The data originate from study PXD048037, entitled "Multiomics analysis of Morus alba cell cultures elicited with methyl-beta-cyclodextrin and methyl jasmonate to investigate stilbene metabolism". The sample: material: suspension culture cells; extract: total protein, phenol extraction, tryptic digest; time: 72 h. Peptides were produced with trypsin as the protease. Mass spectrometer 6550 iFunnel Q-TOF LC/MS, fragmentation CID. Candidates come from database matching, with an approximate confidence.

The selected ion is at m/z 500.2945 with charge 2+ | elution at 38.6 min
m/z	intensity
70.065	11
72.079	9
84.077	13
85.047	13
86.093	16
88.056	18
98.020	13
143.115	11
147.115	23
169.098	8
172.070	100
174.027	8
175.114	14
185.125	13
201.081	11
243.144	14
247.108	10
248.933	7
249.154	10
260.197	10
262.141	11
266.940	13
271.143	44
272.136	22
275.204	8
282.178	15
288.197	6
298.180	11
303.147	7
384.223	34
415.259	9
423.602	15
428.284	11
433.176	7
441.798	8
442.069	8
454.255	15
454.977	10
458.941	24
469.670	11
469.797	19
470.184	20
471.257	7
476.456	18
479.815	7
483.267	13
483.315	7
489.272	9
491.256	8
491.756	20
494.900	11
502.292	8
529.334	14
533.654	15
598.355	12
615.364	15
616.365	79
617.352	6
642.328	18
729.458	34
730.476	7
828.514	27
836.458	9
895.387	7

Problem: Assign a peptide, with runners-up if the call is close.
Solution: GNVISTPAIK, probability 0.99

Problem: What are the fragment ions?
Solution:
70.07: imm(P)
72.08: imm(V)
86.09: imm(L/I)
147.12: y1
169.10: internal-PA
172.07: b2
243.14: a3
260.20: y2
271.14: b3
384.22: b4
428.28: y4
471.26: b5
529.33: y5
598.36: y6-H2O
616.37: y6
729.46: y7
828.51: y8
836.46: b9-NH3

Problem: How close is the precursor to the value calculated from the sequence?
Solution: The theoretical value, m/z 500.2953, yields a relative error of -1.6 ppm.

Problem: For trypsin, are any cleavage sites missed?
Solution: Zero.

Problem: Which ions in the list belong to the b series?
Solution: b2, b3, b4 and b5.

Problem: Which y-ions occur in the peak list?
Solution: y1, y2, y4, y5, y6, y7 and y8.